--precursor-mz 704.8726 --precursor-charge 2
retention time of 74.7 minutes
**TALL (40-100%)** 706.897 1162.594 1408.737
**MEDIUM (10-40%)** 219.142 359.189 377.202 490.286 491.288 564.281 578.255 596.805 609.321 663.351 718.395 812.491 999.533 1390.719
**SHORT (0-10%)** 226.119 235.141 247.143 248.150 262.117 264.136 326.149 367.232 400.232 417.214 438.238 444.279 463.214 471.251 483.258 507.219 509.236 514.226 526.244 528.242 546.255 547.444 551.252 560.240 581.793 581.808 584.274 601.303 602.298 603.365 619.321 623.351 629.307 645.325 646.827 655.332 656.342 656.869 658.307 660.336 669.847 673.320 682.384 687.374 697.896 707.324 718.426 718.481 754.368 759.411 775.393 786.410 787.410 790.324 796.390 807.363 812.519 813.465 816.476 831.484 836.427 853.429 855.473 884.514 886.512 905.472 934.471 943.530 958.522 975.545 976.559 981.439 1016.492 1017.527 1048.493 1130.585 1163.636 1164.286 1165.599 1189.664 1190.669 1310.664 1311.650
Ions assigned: 377.202 is y3 +ETK, 490.286 is y4 +I, 603.365 is y5 +I, 718.395 is y6 +D, 831.484 is y7 +I, 999.533 is y9 +D[Dehydrated]A, 1162.594 is y10 +Y, 581.808 is y10^2, 655.332 is y11^2 +F, 247.143 is b2 +VF, 507.219 is b4 +YD[Dehydrated], 578.255 is b5 +A, 359.189 is y3-H2O, 813.465 is y7-H2O, 884.514 is y8-H2O, 646.827 is y11-NH3^2, 560.240 is b5-H2O, 1408.737 is precursor
Ranked matches:
1. VFYD[Dehydrated]AIDIIETK [probable]
Modifications: dehydration on D4; Elemental formula: C67H101N13O20; Theoretical neutral mass: 1407.7286 Da; Error: +1.5 ppm; Matched intensity: 43%; Bond coverage: 9 of 11; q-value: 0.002; Protein match: Small ribosomal subunit protein uS7 (rpsG, A5FMY4); Residues: 41-52; Protein's organism: Flavobacterium johnsoniae; Measured neutral mass: 1407.731 Da; Residues the ladder does not order: E10-K12

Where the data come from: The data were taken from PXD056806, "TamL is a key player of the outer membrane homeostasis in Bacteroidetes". Species sampled: Flavobacterium johnsoniae. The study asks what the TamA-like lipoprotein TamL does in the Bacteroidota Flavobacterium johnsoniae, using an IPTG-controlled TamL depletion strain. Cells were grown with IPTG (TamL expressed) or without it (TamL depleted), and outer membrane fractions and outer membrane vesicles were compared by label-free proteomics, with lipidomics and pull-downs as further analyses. Experimental condition: medium: CYE medium. Digestion was done with trypsin. Spectra from timsTOF Pro.